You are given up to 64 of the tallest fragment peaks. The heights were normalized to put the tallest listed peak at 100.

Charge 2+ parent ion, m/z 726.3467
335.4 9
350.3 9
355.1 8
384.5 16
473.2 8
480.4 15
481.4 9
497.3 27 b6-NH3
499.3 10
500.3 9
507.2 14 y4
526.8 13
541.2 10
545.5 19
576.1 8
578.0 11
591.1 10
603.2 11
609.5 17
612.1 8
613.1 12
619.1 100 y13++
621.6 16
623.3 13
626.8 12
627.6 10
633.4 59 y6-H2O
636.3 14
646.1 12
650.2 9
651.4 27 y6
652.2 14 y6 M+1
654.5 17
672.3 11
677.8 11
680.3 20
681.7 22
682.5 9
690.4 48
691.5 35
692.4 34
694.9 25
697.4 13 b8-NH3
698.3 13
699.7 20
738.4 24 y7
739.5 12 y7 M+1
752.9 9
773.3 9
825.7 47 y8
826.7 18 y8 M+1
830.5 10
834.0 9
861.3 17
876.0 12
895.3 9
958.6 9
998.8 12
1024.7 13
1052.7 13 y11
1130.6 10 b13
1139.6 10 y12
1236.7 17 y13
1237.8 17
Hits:
* QSPSGGLSSGSNAFR [99%]
Mods: none
Elemental formula: C59H94N20O23
Bond coverage: 8 of 14
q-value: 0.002
Protein's organism: Drosophila melanogaster
Measured neutral mass: 1450.679 Da

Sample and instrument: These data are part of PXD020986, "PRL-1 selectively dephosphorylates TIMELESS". Sample from Drosophila melanogaster. Recorded for this sample: strain: S2; material: cells, immunoprecipitated gel band. The sample was digested using trypsin. Fragmentation was carried out by CID, with LTQ Orbitrap Elite as the instrument. Fragment tolerance: 0.5 m/z.